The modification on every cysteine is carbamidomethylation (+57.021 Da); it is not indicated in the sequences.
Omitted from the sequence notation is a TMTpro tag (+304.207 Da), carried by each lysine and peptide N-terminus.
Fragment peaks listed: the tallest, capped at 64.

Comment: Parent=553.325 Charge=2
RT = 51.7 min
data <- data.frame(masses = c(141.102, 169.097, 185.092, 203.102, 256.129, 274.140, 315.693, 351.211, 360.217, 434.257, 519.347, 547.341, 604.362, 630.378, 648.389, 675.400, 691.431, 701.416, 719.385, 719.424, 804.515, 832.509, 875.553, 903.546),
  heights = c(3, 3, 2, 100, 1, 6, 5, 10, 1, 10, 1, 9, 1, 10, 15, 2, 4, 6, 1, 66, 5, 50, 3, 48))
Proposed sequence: EITALAPS
Confidence in the match: confident
Mods: only the fixed ones; Molecular formula: C43[13C]7H85N9[15N]2O16; Calculated mass: 1104.6351 Da; Explained intensity: 94%; Bonds covered: 6 of 7
Assigned peaks:
| m/z | ion |
|---|---|
| 141.102 | int. AP-CO |
| 169.097 | int. AP |
| 185.092 | y2-H2O |
| 203.102 | y2 |
| 256.129 | y3-H2O |
| 274.140 | y3 |
| 434.257 | b1 |
| 519.347 | a2 |
| 547.341 | b2 |
| 630.378 | b3-H2O |
| 648.389 | b3 |
| 691.431 | a4 |
| 701.416 | b4-H2O |
| 719.424 | b4 |
| 804.515 | a5 |
| 832.509 | b5 |
| 875.553 | a6 |
| 903.546 | b6 |

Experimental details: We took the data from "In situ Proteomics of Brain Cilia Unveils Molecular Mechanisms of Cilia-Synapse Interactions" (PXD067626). Source organism: Mus musculus. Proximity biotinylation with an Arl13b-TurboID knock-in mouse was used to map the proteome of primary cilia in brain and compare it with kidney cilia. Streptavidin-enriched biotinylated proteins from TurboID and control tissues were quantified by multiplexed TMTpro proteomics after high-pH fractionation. The digesting enzyme was trypsin. Ion dissociation was performed by HCD.